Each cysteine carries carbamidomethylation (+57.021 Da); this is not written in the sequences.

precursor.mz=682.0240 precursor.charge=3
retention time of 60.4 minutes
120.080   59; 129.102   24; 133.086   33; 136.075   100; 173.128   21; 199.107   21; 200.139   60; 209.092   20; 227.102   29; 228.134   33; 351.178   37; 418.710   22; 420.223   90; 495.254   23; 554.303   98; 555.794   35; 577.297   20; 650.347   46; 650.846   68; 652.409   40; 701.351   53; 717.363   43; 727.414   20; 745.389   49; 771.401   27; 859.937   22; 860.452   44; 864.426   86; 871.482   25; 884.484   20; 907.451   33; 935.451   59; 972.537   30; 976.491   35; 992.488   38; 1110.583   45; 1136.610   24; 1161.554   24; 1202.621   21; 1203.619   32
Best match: [Acetyl]-SPVPPGPAPPLQFYPQGPR
Confidence: 0.99
Modified residues: acetylation on the N-terminus; Molecular formula: C97H142N24O25; Monoisotopic mass: 2043.0578 Da; Precursor mass error: -3.7 ppm; Intensity explained: 50%; Bond coverage: 9 of 18; Source protein: Amine oxidase [copper-containing] 3 (AOC3, Q16853); Organism: Homo sapiens; Measured neutral mass: 2043.050 Da
Matched peaks: 120.080 [imm(F)]; 136.075 [imm(Y)]; 199.107 [a2]; 209.092 [b2-H2O]; 227.102 [b2]; 420.223 [int(PPGPA)]; 554.303 [y5]; 577.297 [b6]; 650.347 [y11²⁺]; 650.846 [y11²⁺ 13C]; 717.363 [y6]; 745.389 [b8]; 859.937 [y16²⁺]; 864.426 [y7]; 992.488 [y8]; 1202.621 [y10]

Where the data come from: The sample was prepared from Homo sapiens. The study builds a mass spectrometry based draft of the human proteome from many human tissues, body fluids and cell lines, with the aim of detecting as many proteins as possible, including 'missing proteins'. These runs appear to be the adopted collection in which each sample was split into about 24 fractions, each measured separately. Proteolysis: trypsin. The experiment used HCD for fragmentation.